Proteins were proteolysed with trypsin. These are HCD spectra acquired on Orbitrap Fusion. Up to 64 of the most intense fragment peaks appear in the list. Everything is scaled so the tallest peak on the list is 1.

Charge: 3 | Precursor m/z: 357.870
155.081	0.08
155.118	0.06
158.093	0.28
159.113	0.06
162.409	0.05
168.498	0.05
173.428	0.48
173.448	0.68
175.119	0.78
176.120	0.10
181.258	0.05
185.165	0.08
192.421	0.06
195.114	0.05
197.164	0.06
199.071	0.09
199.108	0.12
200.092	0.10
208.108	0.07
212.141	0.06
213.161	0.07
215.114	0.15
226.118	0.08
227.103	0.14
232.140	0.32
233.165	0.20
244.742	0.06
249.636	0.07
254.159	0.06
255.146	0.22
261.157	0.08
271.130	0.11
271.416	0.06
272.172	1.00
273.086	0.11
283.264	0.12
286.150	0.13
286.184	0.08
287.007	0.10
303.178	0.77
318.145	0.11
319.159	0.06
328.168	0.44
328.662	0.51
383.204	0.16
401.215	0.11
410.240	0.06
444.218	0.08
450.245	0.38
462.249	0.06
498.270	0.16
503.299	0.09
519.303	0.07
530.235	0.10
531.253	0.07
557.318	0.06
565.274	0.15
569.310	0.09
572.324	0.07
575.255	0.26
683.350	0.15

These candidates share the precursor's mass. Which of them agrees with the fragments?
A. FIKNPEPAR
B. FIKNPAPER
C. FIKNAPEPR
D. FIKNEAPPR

C, which is FIKNAPEPR.

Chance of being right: 0.99
Assignments: 272.172: y2, 175.119: y1, 158.093: y1-NH3, 255.146: y2-NH3, 233.165: a2, 498.270: y4, 383.204: y3-H2O, 683.350: y6, 401.215: y3, 569.310: y5, 503.299: b4, 261.157: b2, 249.636: y4^2, 557.318: b5-NH3